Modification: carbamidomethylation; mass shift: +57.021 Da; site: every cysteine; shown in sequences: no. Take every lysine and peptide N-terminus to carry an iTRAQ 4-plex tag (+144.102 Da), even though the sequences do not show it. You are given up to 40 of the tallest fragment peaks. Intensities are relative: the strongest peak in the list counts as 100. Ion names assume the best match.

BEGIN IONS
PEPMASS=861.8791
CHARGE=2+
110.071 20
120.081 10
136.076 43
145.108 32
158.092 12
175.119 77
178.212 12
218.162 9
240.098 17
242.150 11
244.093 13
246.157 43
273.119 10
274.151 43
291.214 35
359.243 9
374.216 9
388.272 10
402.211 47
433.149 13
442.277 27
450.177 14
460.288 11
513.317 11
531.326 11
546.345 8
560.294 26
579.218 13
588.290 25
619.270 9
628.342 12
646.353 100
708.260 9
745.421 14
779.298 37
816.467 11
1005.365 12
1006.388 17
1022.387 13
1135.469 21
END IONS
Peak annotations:
175.119	y1
450.177	y3
579.218	y4
708.260	y5
779.298	y6
1022.387	y8
1135.469	y9
274.151	b1
402.211	b2
588.290	b3
158.092	y1-NH3
273.119	y2-NH3
433.149	y3-NH3
1005.365	y8-NH3
246.157	a1
374.216	a2
560.294	a3
242.150	int(IQ)
244.093	int(QD)
145.108	intact tag
Candidate: EQWIQDAEECDR
Assignment confidence: almost certain
PTMs: only the fixed ones | Elemental formula: C68[13C]3H107N20[15N]O27S | Calculated monoisotopic mass: 1721.7437 Da | Organism: Mus musculus | Observed mass: 1721.744 Da | Residues whose order the peaks leave open: Q5-D6, C10-D11

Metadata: The biological material was derived from Mus musculus. Protein digestion was performed with trypsin. Source instrument: Q Exactive.